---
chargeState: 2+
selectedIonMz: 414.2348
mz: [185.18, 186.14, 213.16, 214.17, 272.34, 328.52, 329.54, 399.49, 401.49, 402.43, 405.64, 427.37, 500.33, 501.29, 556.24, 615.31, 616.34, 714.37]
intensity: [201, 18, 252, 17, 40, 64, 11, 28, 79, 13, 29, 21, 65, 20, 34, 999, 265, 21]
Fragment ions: {"y5": 615.31, "y5 iso1": 616.34, "b2": 213.16, "a2": 185.18, "y3": 401.49, "y4": 500.33, "y2": 272.34, "b5": 556.24, "b4": 427.37, "y6": 714.37, "y4 iso1": 501.29, "y3 iso1": 402.43}
Top hit: LVDVEPR
Estimated confidence: near certain, 99%
PTMs: none; Precursor mass error: +0.2 ppm; Intensity explained: 92%; Backbone bonds with an ion: 5 of 6; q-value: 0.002; Protein's organism: Synechocystis sp.; Measured neutral mass: 826.455 Da; Termini: one end was not made by the enzyme; Order taken from the database: P6-R7

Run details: The sample derives from Synechocystis sp. PCC 6803. Protein cleavage by trypsin. The instrument in this experiment was LTQ Orbitrap Velos. Expect fragment mass errors of up to 0.5 m/z.